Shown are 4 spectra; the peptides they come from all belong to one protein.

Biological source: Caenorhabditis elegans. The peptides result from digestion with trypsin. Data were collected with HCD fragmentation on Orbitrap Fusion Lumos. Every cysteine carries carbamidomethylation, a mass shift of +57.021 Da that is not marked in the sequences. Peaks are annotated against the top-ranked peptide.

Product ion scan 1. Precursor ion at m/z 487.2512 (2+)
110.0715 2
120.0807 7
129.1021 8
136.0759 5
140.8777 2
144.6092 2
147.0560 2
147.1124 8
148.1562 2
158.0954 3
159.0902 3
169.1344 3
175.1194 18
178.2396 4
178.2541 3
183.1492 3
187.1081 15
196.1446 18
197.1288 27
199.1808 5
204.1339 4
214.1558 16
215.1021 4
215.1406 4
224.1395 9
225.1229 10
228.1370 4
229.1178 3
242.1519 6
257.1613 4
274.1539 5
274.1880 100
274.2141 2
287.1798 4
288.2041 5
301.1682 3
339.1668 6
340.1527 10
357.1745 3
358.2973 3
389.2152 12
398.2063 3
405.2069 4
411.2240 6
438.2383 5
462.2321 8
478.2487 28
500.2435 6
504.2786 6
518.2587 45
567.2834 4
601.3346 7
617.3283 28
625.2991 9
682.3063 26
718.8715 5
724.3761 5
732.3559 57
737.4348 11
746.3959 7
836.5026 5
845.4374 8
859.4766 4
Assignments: {"175.1194": "y1 +R", "274.1880": "y2 +V", "389.2152": "y3 +D", "518.2587": "y4 +E", "617.3283": "y5 +V", "732.3559": "y6 +D", "845.4374": "y7 +L", "242.1519": "b2 +QL", "357.1745": "b3 +D", "158.0954": "y1-NH3", "257.1613": "y2-NH3", "500.2435": "y4-H2O", "224.1395": "b2-H2O", "225.1229": "b2-NH3", "339.1668": "b3-H2O", "340.1527": "b3-NH3", "438.2383": "b4-H2O", "567.2834": "b5-H2O", "682.3063": "b6-H2O", "214.1558": "a2", "478.2487": "prec-H2O 2+", "187.1081": "int(DV-CO)", "215.1021": "int(DV)", "229.1178": "int(LD)"}
Rank 1: QLDVEDVR
Confidence: high, 99%

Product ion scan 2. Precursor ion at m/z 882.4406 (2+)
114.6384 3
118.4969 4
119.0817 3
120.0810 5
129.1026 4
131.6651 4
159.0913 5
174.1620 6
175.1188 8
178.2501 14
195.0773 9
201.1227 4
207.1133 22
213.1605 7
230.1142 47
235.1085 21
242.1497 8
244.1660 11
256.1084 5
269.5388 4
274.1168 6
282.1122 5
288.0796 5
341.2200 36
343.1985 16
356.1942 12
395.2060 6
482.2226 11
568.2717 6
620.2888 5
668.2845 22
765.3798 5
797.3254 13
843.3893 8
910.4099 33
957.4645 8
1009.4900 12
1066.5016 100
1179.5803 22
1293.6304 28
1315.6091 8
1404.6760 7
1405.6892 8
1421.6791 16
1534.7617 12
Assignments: {"175.1188": "y1 +R", "482.2226": "y3 +FC", "668.2845": "y5 +GE", "797.3254": "y6 +E", "910.4099": "y7 +L", "1009.4900": "y8 +V", "1066.5016": "y9 +G", "1179.5803": "y10 +I", "1293.6304": "y11 +N", "1421.6791": "y12 +Q", "1534.7617": "y13 +L", "230.1142": "b2 +TQ", "343.1985": "b3 +L", "1404.6760": "y12-NH3", "568.2717": "b5-NH3", "213.1605": "int(VL)", "242.1497": "int(QL)", "356.1942": "int(LQN)", "120.0810": "imm F", "1405.6892": "y12-NH3 isotope"}
Rank 1: TQLQNIGVLEGEFCR
Confidence: high, 99%

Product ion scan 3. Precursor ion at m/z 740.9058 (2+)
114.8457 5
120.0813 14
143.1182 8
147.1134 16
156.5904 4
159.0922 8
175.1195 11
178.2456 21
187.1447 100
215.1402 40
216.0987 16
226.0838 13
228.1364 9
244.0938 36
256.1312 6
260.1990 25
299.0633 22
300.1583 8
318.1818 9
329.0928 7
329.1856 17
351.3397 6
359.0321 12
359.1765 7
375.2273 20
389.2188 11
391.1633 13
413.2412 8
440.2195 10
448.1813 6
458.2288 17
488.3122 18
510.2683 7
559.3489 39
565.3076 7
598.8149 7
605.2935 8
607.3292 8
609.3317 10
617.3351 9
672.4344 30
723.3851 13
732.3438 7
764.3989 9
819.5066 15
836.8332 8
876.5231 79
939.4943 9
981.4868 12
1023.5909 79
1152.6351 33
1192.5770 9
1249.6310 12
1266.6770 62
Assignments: {"147.1134": "y1 +K", "260.1990": "y2 +I", "375.2273": "y3 +D", "488.3122": "y4 +L", "559.3489": "y5 +A", "672.4344": "y6 +I", "819.5066": "y7 +F", "876.5231": "y8 +G", "1023.5909": "y9 +F", "1152.6351": "y10 +E", "1266.6770": "y11 +N", "215.1402": "b2 +TL", "329.1856": "b3 +N", "458.2288": "b4 +E", "605.2935": "b5 +F", "440.2195": "b4-H2O", "187.1447": "a2", "216.0987": "int(NE-CO)", "226.0838": "int(NE-H2O)", "228.1364": "int(LN)", "244.0938": "int(NE)", "300.1583": "int(ALD)", "318.1818": "int(GFI)", "389.2188": "int(GFIA)", "391.1633": "int(NEF)", "413.2412": "int(IALD)", "120.0813": "imm F"}
Rank 1: TLNEFGFIALDIK
Confidence: high, 99%

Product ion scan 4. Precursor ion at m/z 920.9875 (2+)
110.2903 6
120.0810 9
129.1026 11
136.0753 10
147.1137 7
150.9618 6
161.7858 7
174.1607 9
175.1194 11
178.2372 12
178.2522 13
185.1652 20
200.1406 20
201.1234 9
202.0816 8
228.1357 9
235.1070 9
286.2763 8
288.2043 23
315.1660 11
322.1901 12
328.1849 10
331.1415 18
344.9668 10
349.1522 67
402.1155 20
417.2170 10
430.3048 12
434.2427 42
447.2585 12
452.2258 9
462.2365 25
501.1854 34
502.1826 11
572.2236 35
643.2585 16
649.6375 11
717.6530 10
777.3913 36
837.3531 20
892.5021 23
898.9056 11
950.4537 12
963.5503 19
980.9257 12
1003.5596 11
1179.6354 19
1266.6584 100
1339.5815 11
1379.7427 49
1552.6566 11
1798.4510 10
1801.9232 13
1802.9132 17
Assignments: {"147.1137": "y1 +K", "430.3048": "y4 +IVA", "892.5021": "y8", "963.5503": "y9 +A", "1179.6354": "y11 +TD", "1266.6584": "y12 +S", "1379.7427": "y13 +I", "235.1070": "b2 +FS", "349.1522": "b3 +N", "462.2365": "b4 +I", "129.1026": "y1-H2O", "200.1406": "y2-H2O", "201.1234": "y2-NH3", "331.1415": "b3-H2O", "434.2427": "a4", "315.1660": "int(SNI)", "120.0810": "imm F", "136.0753": "imm Y"}
Rank 1: FSNIISTDAGIYEIVAK
Confidence: high, 99%

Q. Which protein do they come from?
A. Kettin homolog (ketn-1, V6CLP5).